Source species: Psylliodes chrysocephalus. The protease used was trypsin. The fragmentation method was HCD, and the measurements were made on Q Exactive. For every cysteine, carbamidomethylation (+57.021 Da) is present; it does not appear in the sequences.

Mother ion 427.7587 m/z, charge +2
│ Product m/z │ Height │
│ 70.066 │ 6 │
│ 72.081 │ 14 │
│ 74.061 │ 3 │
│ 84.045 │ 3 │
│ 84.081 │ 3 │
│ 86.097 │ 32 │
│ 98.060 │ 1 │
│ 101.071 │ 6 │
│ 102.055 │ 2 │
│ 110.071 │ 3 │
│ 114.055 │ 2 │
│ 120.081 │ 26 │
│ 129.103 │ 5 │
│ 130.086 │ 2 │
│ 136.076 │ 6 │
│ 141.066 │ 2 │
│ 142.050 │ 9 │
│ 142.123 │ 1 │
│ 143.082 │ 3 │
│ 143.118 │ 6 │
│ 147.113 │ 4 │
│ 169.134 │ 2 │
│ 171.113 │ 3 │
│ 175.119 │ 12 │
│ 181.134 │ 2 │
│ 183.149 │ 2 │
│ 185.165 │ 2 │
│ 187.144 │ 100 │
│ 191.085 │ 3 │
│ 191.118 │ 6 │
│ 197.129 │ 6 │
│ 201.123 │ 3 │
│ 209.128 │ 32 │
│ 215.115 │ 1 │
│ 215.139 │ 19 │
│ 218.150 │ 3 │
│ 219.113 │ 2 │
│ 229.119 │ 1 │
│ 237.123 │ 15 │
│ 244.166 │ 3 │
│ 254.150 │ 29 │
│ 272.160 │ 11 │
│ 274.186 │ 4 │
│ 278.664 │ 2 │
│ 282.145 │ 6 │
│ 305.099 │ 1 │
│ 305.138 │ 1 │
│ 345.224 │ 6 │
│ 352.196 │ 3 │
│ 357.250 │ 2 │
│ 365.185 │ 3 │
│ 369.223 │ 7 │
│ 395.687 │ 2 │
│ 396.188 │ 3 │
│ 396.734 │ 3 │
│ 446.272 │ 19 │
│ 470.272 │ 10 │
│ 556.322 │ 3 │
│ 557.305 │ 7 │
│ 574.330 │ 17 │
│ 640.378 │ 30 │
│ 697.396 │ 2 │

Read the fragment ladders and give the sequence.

From precursor m/z 427.7587 and charge 2+, the neutral mass comes to 853.503 Da.

Series: y; read from: C-terminus; start: water plus a proton (19.018):
y1 175.119: +156.101 = R
y3 369.223: +194.104 = tentatively P + P
y4 470.272: +101.049 = T
y6 640.378: +170.106 = a gap, perhaps A + V, or G + L/I
Beyond the last y ion, up to the whole peptide (MH+): 214.13 = a gap, perhaps L/I + T

b ions: N-terminus first, starting mass one proton (1.007):
b2 215.139: +214.132 = a gap, perhaps L/I + T
b3 272.160: +57.021 = G

b 272.160 plus y 470.272 differs from the neutral mass plus two protons by 113.09 = L/I

So far the sequence reads [214.132 Da]GLT[194.104 Da]R, with masses in place of the unread parts. L stands for leucine or isoleucine, which have the same mass.

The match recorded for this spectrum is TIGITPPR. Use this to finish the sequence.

TI weighs 214.132, for the gap of 214.132.
PP weighs 194.106, for the gap of 194.104.
Whole peptide: calculated 853.502 Da, measured 853.503.

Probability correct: 0.95
Assignments: 175.12 [y1], 369.22 [y3], 470.27 [y4], 640.38 [y6], 215.14 [b2], 272.16 [b3], 352.20 [y3-17], 197.13 [b2-18], 254.15 [b3-18], 74.06 [a1], 187.14 [a2], 244.17 [a3], 143.12 [internal IG-28], 171.11 [internal IG], 70.07 [imm P], 86.10 [imm L/I]